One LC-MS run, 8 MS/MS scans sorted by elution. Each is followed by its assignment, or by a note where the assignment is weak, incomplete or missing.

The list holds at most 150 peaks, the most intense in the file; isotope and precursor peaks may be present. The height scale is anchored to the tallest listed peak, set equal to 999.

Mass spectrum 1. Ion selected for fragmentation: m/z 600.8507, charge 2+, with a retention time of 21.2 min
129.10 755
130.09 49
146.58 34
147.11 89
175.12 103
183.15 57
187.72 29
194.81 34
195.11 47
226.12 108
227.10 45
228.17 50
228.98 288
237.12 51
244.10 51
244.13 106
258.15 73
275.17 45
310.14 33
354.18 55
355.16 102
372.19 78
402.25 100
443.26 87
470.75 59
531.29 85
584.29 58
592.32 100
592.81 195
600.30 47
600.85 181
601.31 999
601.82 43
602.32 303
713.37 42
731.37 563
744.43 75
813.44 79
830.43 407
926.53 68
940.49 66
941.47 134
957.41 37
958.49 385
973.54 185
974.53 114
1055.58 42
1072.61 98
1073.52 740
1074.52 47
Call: unknown

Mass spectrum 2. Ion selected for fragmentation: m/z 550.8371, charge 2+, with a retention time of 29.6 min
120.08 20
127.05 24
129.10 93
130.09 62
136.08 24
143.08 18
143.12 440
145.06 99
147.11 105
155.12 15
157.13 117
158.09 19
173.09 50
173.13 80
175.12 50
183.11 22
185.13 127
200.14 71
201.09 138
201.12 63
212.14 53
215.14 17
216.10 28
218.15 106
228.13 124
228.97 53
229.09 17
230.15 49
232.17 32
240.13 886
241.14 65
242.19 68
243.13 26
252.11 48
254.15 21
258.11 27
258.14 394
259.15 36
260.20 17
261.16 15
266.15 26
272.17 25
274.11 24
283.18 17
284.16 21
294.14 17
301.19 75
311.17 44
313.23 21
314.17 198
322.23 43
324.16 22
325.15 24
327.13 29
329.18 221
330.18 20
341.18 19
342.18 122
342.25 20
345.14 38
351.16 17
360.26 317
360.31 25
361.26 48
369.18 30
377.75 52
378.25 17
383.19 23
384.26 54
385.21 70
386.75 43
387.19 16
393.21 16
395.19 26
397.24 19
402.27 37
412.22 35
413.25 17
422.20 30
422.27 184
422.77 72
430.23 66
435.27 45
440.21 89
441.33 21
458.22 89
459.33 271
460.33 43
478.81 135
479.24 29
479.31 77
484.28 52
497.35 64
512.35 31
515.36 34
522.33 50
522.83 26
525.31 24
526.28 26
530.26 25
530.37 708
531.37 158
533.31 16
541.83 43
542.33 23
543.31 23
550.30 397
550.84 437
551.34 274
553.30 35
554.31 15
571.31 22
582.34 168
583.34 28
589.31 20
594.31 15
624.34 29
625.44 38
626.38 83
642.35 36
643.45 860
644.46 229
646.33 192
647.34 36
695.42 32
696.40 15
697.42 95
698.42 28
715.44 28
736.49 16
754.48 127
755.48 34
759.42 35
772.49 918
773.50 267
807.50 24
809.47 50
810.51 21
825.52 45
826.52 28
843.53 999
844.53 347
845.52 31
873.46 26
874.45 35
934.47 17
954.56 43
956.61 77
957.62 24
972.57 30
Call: not identified

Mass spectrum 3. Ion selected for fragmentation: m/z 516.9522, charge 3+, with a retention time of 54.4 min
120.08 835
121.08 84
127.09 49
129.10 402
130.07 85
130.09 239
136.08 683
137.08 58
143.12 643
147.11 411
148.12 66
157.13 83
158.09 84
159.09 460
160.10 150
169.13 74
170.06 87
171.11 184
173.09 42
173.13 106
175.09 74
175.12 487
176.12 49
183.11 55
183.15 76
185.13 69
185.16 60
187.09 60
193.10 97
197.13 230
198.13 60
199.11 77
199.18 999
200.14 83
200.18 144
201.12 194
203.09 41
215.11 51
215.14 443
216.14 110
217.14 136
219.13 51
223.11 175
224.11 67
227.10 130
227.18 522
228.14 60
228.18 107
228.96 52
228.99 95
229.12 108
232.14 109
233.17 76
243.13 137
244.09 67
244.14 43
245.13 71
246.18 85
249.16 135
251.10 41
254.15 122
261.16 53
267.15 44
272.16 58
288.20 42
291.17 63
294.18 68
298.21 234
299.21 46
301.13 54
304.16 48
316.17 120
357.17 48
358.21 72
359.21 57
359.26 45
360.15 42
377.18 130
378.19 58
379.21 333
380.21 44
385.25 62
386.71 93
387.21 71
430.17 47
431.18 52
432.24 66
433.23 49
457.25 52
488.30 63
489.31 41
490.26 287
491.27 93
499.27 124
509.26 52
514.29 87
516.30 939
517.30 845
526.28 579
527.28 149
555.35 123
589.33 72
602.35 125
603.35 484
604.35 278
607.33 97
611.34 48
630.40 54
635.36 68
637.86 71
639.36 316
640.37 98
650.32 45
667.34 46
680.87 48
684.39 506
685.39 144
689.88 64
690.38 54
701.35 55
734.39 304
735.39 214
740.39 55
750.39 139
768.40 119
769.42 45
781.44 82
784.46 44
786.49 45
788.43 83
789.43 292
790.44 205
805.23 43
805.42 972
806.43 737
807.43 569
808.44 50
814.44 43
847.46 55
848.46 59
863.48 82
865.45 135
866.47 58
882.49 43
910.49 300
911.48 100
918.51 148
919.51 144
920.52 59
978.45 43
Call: AVEK[Methyl]LEPELFFGR
Reliability: 65%
Runners-up: AVE[Methyl]KLEPELFFGR, probability 20%
The peaks do not settle the modification site.
Fragment assignments (best match): imm(F) at 120.08; imm(F) isotope at 121.08; a2 at 143.12; y1-NH3 at 158.09; b2 at 171.11; y1 at 175.12; y1 isotope at 176.12; y2-NH3 at 215.11; y2 at 232.14; a3 at 272.16; y3 at 379.21; y3 isotope at 380.21; internal EK[Methyl]L at 385.25; y7++ at 433.23; internal EK[Methyl]LE at 514.29; y4 at 526.28; y4 isotope at 527.28; b5 at 555.35; y5 at 639.36; y5 isotope at 640.37; y11-H2O++ at 680.87; b6 at 684.39; b6 isotope at 685.39; y11++ at 689.88; y11++ isotope at 690.38; y6-H2O at 750.39; y6 at 768.40; b7 at 781.44; y7 at 865.45; a8 at 882.49; b8 at 910.49; b8 isotope at 911.48

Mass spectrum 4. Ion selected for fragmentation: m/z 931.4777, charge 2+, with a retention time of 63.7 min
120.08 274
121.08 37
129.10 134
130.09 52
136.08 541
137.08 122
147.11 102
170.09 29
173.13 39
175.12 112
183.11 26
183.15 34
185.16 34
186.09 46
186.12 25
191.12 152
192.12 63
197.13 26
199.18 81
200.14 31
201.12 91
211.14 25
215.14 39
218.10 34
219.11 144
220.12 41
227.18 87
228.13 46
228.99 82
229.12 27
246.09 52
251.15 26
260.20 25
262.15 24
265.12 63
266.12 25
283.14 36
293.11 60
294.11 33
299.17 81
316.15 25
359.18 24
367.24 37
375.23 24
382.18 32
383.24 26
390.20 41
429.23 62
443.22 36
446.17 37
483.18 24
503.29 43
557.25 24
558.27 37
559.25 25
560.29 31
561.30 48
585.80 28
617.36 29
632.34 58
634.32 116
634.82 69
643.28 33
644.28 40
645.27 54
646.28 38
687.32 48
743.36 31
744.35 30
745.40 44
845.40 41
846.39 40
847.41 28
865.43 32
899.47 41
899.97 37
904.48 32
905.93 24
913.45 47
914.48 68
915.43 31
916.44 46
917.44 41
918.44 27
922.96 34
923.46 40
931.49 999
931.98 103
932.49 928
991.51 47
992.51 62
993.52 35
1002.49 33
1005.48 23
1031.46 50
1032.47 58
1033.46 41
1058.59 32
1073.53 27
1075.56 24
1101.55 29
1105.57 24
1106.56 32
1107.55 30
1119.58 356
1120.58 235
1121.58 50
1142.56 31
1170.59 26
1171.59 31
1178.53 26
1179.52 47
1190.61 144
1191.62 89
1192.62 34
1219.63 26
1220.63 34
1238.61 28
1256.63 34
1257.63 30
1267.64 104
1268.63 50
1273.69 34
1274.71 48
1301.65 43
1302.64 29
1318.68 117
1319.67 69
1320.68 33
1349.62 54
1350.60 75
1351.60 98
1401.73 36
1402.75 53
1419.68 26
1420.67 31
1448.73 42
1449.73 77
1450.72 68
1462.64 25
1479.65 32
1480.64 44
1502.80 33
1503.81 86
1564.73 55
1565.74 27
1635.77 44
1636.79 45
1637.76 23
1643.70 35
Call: ILAN[Deamidated]MQAPNYLAGEISR
Reliability: 98%
Runners-up: none found
Fragment assignments: imm(Y) at 136.08; imm(Y) isotope at 137.08; y1 at 175.12; a2 at 199.18; b2 at 227.18; y2 at 262.15; internal AN[Deamidated]MQ at 446.17; y10++ at 560.29; y5 at 561.30; y6 at 632.34; b7 at 743.36; precursor-NH3++ at 922.96; precursor-NH3++ isotope at 923.46; y10-H2O at 1101.55; y10 at 1119.58; y10 isotope at 1120.58; y10 2nd isotope at 1121.58; y11 at 1190.61; y11 isotope at 1191.62; y11 2nd isotope at 1192.62; b12 at 1301.65; y12 at 1318.68; y13 at 1449.73; y14 at 1564.73; y14 isotope at 1565.74; y15 at 1635.77

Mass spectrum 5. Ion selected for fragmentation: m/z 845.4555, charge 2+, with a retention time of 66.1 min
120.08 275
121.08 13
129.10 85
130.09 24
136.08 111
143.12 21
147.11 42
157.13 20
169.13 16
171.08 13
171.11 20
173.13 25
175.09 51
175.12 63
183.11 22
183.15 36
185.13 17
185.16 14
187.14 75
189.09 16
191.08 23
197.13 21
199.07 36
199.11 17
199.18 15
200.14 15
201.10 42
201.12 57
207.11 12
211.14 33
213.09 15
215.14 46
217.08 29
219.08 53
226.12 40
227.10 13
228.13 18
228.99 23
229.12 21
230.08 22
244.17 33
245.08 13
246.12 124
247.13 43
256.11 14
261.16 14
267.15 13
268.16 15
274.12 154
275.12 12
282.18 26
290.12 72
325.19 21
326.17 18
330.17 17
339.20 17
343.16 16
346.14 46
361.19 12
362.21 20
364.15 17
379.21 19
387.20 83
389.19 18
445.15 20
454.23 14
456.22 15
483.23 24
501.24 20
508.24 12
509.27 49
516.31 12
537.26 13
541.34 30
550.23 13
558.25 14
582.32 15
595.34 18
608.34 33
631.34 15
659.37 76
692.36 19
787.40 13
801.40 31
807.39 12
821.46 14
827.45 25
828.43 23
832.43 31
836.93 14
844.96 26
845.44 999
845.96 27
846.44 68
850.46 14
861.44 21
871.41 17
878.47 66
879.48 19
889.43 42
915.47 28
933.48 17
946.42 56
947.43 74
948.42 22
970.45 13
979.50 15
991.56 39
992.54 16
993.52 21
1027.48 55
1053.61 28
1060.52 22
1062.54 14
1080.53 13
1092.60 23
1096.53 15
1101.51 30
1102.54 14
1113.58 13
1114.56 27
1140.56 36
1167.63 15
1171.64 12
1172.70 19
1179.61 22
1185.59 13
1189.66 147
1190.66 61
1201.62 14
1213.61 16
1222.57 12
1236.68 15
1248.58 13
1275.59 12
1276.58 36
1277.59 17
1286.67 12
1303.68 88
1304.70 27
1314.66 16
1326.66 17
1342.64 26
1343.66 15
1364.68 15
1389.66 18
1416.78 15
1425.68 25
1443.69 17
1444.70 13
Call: W[Oxidation]AINPTLGNVVFGSAK
Reliability: 75%
Runners-up: none found
Fragment assignments: imm(F) at 120.08; imm(F) isotope at 121.08; y1-H2O at 129.10; y1-NH3 at 130.09; y1 at 147.11; a1 at 175.09; y2-H2O at 200.14; y2-NH3 at 201.12; a2 at 246.12; a2 isotope at 247.13; b2-H2O at 256.11; b2 at 274.12; b2 isotope at 275.12; internal INP at 325.19; b3 at 387.20; b4-H2O at 483.23; b4 at 501.24; y5 at 509.27; internal PTLGNV at 582.32; y6 at 608.34; y8 at 821.46; precursor-NH3++ at 836.93; y9-NH3 at 861.44; y9 at 878.47; y9 isotope at 879.48; y10 at 991.56; y11 at 1092.60; y12-H2O at 1171.64; y12 at 1189.66; y12 isotope at 1190.66; y13-NH3 at 1286.67; y14 at 1416.78

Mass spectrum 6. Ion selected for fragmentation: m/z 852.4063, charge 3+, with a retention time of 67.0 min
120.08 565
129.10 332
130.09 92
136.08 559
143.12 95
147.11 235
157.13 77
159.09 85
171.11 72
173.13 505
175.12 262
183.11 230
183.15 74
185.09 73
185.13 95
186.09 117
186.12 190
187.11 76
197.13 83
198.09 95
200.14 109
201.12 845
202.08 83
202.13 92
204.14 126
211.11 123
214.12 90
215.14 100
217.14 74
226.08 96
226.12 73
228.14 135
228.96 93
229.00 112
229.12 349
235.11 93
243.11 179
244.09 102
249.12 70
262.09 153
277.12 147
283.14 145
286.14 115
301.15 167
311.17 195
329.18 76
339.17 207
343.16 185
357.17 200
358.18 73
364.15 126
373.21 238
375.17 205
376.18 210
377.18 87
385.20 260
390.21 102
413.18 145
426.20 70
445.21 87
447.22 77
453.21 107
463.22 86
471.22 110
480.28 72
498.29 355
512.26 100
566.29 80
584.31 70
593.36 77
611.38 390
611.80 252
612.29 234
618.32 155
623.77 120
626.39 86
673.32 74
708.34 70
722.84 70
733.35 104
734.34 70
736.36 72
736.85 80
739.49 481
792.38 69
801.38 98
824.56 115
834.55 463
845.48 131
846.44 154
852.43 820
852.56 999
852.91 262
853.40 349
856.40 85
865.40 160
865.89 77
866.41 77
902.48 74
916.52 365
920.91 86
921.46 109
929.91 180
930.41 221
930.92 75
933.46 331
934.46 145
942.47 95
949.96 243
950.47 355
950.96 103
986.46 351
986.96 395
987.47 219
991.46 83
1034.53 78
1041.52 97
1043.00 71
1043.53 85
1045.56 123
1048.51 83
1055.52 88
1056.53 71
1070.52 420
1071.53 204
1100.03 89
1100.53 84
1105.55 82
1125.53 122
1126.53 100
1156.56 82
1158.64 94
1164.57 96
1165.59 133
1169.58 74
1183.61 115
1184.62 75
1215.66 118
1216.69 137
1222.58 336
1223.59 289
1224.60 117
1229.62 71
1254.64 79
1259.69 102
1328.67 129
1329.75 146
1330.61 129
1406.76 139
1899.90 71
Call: EVQNILEEEGC[Carbamidomethyl]AIHSIDEVAS[Formyl]GK
Reliability: 85%
Runners-up: none found
Fragment assignments: y1-H2O at 129.10; y1-NH3 at 130.09; y1 at 147.11; y2-H2O at 186.12; y2-NH3 at 187.11; a2 at 201.12; a2 isotope at 202.13; y2 at 204.14; b2-H2O at 211.11; internal AS[Formyl]G-H2O at 226.08; b2 at 229.12; internal AS[Formyl]G at 244.09; internal VAS[Formyl] at 286.14; y3-H2O at 301.15; a3 at 329.18; b3-H2O at 339.17; internal VAS[Formyl]G at 343.16; b3 at 357.17; b3 isotope at 358.18; b4-H2O at 453.21; b4 at 471.22; b5-H2O at 566.29; b5 at 584.31; y6 at 618.32; y14++ at 736.36; y14++ isotope at 736.85; y16-H2O++ at 856.40; y16++ at 865.40; y17-H2O++ at 920.91; y17++ at 929.91; y17++ isotope at 930.41; y9 at 933.46; y9 isotope at 934.46; y18++ at 986.46; y18++ isotope at 986.96; y19++ at 1043.00; y10 at 1070.52; y10 isotope at 1071.53; y20++ at 1100.03; y20++ isotope at 1100.53; y11-H2O at 1165.59; y11 at 1183.61; y12 at 1254.64

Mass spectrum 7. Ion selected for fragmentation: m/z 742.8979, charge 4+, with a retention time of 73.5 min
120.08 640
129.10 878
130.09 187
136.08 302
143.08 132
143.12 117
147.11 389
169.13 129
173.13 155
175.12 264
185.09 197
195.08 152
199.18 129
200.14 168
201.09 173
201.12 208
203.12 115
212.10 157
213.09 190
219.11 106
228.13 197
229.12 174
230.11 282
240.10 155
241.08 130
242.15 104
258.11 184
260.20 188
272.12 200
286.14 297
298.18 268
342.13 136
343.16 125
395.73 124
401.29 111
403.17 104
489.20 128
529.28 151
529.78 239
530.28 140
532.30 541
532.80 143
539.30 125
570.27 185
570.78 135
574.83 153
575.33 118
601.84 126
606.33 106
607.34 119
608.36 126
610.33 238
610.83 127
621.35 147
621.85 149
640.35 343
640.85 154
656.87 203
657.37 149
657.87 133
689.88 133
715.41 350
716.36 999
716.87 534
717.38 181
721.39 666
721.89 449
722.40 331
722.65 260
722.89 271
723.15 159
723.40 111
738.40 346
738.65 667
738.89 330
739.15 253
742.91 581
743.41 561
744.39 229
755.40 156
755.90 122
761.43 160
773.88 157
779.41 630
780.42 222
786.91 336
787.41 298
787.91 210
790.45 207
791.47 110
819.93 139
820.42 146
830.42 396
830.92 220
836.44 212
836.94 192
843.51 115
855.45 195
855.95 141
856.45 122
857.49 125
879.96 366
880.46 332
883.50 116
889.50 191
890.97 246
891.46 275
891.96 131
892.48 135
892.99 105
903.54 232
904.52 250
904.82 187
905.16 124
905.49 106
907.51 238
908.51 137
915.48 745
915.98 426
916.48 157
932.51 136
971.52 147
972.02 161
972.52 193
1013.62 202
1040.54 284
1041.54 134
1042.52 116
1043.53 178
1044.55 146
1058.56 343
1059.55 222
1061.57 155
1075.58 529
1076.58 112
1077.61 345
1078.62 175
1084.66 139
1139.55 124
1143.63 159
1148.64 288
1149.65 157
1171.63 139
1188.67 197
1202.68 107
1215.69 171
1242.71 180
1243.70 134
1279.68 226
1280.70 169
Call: QETFVK[Methyl]INTIAAEMVMSGIKPMFQLK
Reliability: 35%
Runners-up: none found
Fragment assignments: imm(F) at 120.08; y1-H2O at 129.10; y1-NH3 at 130.09; y1 at 147.11; a2 at 230.11; b2-H2O at 240.10; b2-NH3 at 241.08; b2 at 258.11; y2 at 260.20; internal AAE at 272.12; b3-NH3 at 342.13; internal AAEM at 403.17; b4-NH3 at 489.20; b9-H2O++ at 529.28; b9-NH3++ at 529.78; b9-NH3++ isotope at 530.28; y10++ at 574.83; y10++ isotope at 575.33; b11-H2O++ at 621.35; b11-NH3++ at 621.85; y11++ at 640.35; y11++ isotope at 640.85; b12-H2O++ at 656.87; b12-H2O++ isotope at 657.37; b12-H2O++ 2nd isotope at 657.87; y12++ at 689.88; b13-H2O++ at 721.39; b13-H2O++ isotope at 721.89; precursor-H2O++++ at 738.40; precursor-NH3++++ at 738.65; precursor-NH3++++ isotope at 738.89; precursor-NH3++++ 2nd isotope at 739.15; y13++ at 755.40; y13++ isotope at 755.90; b14-H2O++ at 786.91; b14-H2O++ isotope at 787.41; b14-H2O++ 2nd isotope at 787.91; y14++ at 819.93; y14++ isotope at 820.42; b15-H2O++ at 836.44; b15-H2O++ isotope at 836.94; y15++ at 855.45; y15++ isotope at 855.95; y15++ 2nd isotope at 856.45; y16++ at 890.97; y16++ isotope at 891.46; y16++ 2nd isotope at 891.96; b9-NH3 at 1058.56; b9-NH3 isotope at 1059.55; b9 at 1075.58; b9 isotope at 1076.58; y10 at 1148.64; y10 isotope at 1149.65; b10-NH3 at 1171.63; b10 at 1188.67; y11 at 1279.68; y11 isotope at 1280.70

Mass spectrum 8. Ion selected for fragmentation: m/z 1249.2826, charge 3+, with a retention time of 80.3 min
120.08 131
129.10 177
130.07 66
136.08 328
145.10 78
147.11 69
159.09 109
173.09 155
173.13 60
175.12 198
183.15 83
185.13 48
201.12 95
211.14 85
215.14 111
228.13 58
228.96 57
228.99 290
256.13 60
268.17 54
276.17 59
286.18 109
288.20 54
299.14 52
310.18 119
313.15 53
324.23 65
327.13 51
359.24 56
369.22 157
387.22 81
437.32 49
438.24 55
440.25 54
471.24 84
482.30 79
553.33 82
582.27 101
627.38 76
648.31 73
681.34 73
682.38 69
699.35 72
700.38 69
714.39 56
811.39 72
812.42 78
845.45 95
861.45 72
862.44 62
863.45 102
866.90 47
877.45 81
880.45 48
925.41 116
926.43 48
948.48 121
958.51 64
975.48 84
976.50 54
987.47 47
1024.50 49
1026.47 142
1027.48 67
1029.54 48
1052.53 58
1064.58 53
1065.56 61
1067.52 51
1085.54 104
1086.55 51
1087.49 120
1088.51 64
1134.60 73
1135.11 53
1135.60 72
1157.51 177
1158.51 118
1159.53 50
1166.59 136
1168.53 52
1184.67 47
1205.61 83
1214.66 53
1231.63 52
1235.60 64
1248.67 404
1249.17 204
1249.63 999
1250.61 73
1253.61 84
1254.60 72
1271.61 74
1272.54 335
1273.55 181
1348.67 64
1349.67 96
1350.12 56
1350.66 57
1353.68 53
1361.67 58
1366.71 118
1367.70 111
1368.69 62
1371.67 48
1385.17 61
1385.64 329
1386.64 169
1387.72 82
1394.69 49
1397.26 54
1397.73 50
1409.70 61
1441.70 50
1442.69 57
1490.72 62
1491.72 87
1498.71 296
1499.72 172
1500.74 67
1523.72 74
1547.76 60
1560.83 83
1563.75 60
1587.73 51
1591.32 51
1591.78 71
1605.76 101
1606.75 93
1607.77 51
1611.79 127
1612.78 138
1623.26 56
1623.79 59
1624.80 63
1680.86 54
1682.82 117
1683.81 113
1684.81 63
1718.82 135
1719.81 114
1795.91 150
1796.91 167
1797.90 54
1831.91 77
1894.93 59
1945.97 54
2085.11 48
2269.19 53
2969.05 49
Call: TALTLAEYLAFEQDM[Oxidation]HVLAILIDMTNYC[Carbamidomethyl]EALR isolated at M+1
Reliability: 90%
Runners-up: TALTLAEYLAFEQDMH[Oxidation]VLAILIDMTNYC[Carbamidomethyl]EALR isolated at M+1, probability 5%
The peaks do not settle the modification site.
Fragment assignments (best match): imm(F) at 120.08; imm(Y) at 136.08; a2 at 145.10; b2 at 173.09; y1 at 175.12; internal AL at 185.13; internal LT at 215.14; b3-H2O at 268.17; b3 at 286.18; y2 at 288.20; y3 at 359.24; b4-H2O at 369.22; b4 at 387.22; b5-H2O at 482.30; b6-H2O at 553.33; y5 at 648.31; b7-H2O at 682.38; b7 at 700.38; y6 at 811.39; b8-H2O at 845.45; b8 at 863.45; y7 at 925.41; b9-H2O at 958.51; b17++ at 975.48; y8 at 1026.47; y8 isotope at 1027.48; b10-H2O at 1029.54; b19++ at 1067.52; y9 at 1157.51; y9 isotope at 1158.51; y10 at 1272.54; y10 isotope at 1273.55; y23++ at 1385.17; y11 at 1385.64; y11 isotope at 1386.64; y24-CH4SO++ at 1409.70; y24++ at 1441.70; y12 at 1498.71; y12 isotope at 1499.72; y12 2nd isotope at 1500.74; y26++ at 1587.73; y13 at 1611.79; y13 isotope at 1612.78; y27++ at 1623.26; y14 at 1682.82; y15 at 1795.91; y15 isotope at 1796.91

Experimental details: Conditions of this sample: organism: Metallosphaera javensis and Candidatus Micrarchaeota ARM-1; material: whole cells; treatment: co-culture with symbiont ARM-1. Peptides were produced with trypsin as the protease. These are HCD spectra acquired on Orbitrap Exploris 480.